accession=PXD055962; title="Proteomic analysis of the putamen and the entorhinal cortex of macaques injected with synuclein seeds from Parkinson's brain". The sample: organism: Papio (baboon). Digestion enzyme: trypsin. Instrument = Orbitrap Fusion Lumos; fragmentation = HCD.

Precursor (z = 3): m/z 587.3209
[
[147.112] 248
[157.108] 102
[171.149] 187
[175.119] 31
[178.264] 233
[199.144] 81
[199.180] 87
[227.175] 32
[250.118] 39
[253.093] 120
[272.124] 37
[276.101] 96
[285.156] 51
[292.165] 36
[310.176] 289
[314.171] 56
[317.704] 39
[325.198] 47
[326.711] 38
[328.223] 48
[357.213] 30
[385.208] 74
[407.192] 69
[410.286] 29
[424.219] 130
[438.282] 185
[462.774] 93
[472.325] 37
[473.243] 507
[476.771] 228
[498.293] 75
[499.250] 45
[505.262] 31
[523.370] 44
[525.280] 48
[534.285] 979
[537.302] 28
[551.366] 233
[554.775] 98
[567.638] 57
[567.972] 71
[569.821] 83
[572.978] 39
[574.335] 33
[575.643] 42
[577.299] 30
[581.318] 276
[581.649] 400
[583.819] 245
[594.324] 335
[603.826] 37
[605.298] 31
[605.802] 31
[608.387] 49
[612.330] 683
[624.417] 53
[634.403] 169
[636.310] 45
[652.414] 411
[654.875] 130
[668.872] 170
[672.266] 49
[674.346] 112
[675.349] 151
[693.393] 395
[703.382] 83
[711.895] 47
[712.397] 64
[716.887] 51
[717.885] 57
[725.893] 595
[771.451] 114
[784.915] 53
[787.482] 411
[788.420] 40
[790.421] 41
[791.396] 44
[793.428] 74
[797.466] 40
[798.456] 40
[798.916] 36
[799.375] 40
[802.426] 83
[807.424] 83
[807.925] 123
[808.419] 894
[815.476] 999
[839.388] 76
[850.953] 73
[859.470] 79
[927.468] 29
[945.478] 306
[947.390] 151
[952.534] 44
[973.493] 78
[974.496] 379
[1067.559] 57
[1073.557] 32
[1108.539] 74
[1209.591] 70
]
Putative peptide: RPAILTYHDVGLNYK
Assignment confidence: 0.99
PTMs: none
Elemental formula: C81H126N22O22
Matched intensity: 76%
Cleavages seen: 13 of 14
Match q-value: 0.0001
Source protein: Protein NDRG2 (NDRG2, A0A096NNN1)
Location: 62-76
Order taken from the database: P2-A3
Explained peaks:
y1 147.112
y2 310.176
y3 424.219
y4 537.302
y5 594.324
y6 693.393
y7 808.419
y8 945.478
y8++ 473.243
y9 1108.539
y9++ 554.775
y10 1209.591
y10++ 605.298
y14++ 802.426
b3 325.198
b4 438.282
b5 551.366
b6 652.414
b6++ 326.711
b7 815.476
b8 952.534
b8++ 476.771
b9 1067.559
b9++ 534.285
b10++ 583.819
b11++ 612.330
b12++ 668.872
b13++ 725.893
b14++ 807.424
y2-H2O 292.165
y3-NH3 407.192
y5-NH3 577.299
y7-NH3 791.396
y8-H2O 927.468
y14-H2O++ 793.428
b6-H2O 634.403
b6-H2O++ 317.704
b7-H2O 797.466
b7-NH3 798.456
b9-H2O++ 525.280
b13-H2O++ 716.887
b14-NH3++ 798.916
a4 410.286
a5 523.370
a6 624.417
a7 787.482
precursor-H2O+++ 581.318
precursor-NH3+++ 581.649
internal-IL-CO 199.180
internal-IL 227.175
internal-HD 253.093
internal-DVG 272.124
internal-GLN 285.156
internal-ILT 328.223
y10++ isotope 605.802
b14++ isotope 807.925
Probably mixed in: VVDALGNAIDGK, 2+, precursor 586.32. Ions: b2 199.144, b3 314.171, b4 385.208, b5 498.293, y7 674.346, y10 973.493